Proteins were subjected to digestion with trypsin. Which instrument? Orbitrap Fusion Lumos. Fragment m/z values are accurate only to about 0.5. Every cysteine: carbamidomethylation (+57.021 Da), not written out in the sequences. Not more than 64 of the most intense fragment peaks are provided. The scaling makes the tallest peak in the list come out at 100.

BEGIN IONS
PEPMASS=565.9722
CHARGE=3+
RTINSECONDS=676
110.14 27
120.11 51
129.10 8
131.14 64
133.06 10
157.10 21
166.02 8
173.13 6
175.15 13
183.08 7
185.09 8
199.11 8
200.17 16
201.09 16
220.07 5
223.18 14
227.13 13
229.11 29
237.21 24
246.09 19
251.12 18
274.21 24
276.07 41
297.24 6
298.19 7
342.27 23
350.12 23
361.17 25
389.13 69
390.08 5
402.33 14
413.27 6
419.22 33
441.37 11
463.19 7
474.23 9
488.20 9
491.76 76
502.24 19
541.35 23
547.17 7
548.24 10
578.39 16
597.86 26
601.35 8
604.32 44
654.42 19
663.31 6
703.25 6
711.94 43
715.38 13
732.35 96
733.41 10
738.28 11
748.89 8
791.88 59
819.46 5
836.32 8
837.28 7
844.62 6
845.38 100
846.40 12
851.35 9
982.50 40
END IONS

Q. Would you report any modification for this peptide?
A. No, nothing to report.

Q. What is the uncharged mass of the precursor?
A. The m/z less the proton mass (1.00728), all multiplied by 3, is 1694.895 Da.

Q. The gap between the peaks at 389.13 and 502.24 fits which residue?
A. A difference of 113.11 is observed; it matches leucine or isoleucine (L/I), residue mass 113.08.

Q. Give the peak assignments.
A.
- y1 +R, 175.15
- y3 +PF, 419.22
- y5 +GQ, 604.32
- y6 +Q, 732.35
- y7 +I, 845.38
- y8 +H, 982.50
- y8²⁺, 491.76
- y9²⁺ +V, 541.35
- y10²⁺ +I, 597.86
- y11²⁺ +I, 654.42
- y12²⁺ +D, 711.94
- y13²⁺ +C, 791.88
- b3 +LCD, 389.13
- b4 +I, 502.24
- b7 +IVH, 851.35
- y1-H2O, 157.10
- y6-NH3, 715.38
- a2, 246.09
- a3, 361.17
- y4²⁺ or b2, 274.21
- immonium H, 110.14
- immonium F, 120.11
- b3 isotope, 390.08
- y6 isotope, 733.41
- y7 isotope, 846.40

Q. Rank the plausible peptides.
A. LCDIIVHIQGQPFR
Match confidence: firm

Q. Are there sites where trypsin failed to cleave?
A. No missed cleavages.

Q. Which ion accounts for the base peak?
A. m/z 845.38 is y7: the last 7 residues (IQGQPFR), charge 1+.